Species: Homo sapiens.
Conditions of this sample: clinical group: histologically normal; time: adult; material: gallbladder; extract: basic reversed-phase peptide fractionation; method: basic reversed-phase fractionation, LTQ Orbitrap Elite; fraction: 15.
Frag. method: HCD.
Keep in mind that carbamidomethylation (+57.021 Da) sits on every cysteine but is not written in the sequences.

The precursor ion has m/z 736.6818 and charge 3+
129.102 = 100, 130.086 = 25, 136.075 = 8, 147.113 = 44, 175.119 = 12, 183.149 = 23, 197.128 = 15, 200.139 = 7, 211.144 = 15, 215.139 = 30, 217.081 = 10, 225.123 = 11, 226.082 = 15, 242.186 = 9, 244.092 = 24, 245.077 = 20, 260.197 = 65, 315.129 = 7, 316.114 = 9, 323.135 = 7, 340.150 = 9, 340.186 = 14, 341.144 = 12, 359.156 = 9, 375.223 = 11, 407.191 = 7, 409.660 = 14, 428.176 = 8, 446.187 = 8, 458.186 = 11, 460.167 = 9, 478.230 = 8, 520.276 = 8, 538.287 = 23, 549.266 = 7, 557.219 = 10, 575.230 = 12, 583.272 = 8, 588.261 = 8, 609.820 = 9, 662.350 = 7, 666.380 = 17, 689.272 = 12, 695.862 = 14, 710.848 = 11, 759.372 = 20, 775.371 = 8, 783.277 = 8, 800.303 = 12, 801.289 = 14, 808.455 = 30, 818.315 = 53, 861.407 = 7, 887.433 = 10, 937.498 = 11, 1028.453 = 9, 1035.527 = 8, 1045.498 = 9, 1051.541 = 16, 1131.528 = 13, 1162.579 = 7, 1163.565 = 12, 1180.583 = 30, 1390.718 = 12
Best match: DDKSENEPIENEAAKYDLK
Posterior probability: 99%
Mods: none; Share of listed intensity explained: 77%; Bonds covered: 15 of 18; Source protein: Succinate--CoA ligase [GDP-forming] subunit beta, mitochondrial (SUCLG2, Q96I99); Protein's organism: Homo sapiens; Measured neutral mass: 2207.024 Da
Assigned peaks: 129.10 = y1-H2O, 130.09 = y1-NH3, 136.08 = Y immonium, 147.11 = y1, 183.15 = internal-PI-CO, 200.14 = internal-AK, 211.14 = internal-PI, 217.08 = internal-SE, 226.08 = internal-EN-H2O, 242.19 = y2-H2O, 244.09 = internal-EN, 260.20 = y2, 315.13 = internal-NEA, 340.19 = internal-EPI, 341.14 = b3-H2O, 359.16 = b3, 375.22 = y3, 407.19 = internal-KYD, 409.66 = b7^2+, 428.18 = b4-H2O, 446.19 = b4, 458.19 = b8^2+, 460.17 = internal-SENE, 478.23 = internal-AKYD, 520.28 = y4-H2O, 538.29 = y4, 557.22 = b5-H2O, 575.23 = b5, 583.27 = internal-PIENE, 666.38 = y5, 689.27 = b6, 695.86 = y12^2+, 800.30 = b7-H2O, 801.29 = b7-NH3, 808.46 = y7, 818.32 = b7, 937.50 = y8, 1028.45 = b9, 1051.54 = y9, 1162.58 = y10-H2O, 1163.57 = y10-NH3, 1180.58 = y10, 1390.72 = y12